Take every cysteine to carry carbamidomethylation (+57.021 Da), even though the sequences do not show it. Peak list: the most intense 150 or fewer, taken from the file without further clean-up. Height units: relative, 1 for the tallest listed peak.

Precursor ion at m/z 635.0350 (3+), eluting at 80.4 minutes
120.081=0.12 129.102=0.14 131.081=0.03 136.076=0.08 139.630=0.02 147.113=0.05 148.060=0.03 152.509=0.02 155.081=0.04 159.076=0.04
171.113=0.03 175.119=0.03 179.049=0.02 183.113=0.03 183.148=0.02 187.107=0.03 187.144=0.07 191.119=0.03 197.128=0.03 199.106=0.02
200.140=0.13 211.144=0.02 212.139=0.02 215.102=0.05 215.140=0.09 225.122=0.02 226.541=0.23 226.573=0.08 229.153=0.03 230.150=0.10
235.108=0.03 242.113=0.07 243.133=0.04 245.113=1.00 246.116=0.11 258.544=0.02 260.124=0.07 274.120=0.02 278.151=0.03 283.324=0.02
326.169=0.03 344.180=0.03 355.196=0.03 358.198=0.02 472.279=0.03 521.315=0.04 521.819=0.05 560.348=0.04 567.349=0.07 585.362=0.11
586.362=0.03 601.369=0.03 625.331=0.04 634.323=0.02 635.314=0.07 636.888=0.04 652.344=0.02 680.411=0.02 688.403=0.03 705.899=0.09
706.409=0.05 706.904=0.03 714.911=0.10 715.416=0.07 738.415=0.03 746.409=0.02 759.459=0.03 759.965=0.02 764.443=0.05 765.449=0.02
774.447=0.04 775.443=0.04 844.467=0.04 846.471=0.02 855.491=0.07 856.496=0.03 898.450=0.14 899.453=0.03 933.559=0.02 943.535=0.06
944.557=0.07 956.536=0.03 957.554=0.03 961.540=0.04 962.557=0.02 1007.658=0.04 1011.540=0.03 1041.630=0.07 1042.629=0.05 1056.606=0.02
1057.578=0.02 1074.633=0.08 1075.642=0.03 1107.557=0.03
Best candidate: ELTKIPLVLHGASSVLPE (prob. 99%)
Explained intensity: 36%; Bond coverage: 11 of 17; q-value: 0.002; From protein: Fructose-1,6-bisphosphate aldolase, class II (fba, A0ABX5QPG2); Organism: Fervidobacterium changbaicum
Fragment assignments:
m/z 148.060: y1
m/z 215.140: a2
m/z 225.122: b2-H2O
m/z 243.133: b2
m/z 245.113: y2
m/z 246.116: y2 M+1
m/z 326.169: b3-H2O
m/z 344.180: b3
m/z 358.198: y3
m/z 472.279: b4
m/z 567.349: b5-H2O
m/z 585.362: b5
m/z 586.362: b5 M+1
m/z 601.369: b11++
m/z 636.888: b12++
m/z 680.411: b13++
m/z 714.911: b14-H2O++
m/z 715.416: b14-H2O++ M+1
m/z 764.443: b15-H2O++
m/z 1007.658: b9

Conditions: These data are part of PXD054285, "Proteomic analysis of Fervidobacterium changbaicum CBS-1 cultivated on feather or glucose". The sample analysed here came from Fervidobacterium changbaicum. Comparative shotgun proteomics of the thermophilic bacterium Fervidobacterium changbaicum CBS-1 grown anaerobically on chicken feather or glucose as sole carbon source. Cellular proteome and exoproteome were analysed to find enzymes involved in feather keratin degradation. Experimental condition: strain: CBS-1; genome: CP026721. Proteins were cut into peptides with trypsin. These spectra were measured on Orbitrap Exploris 480.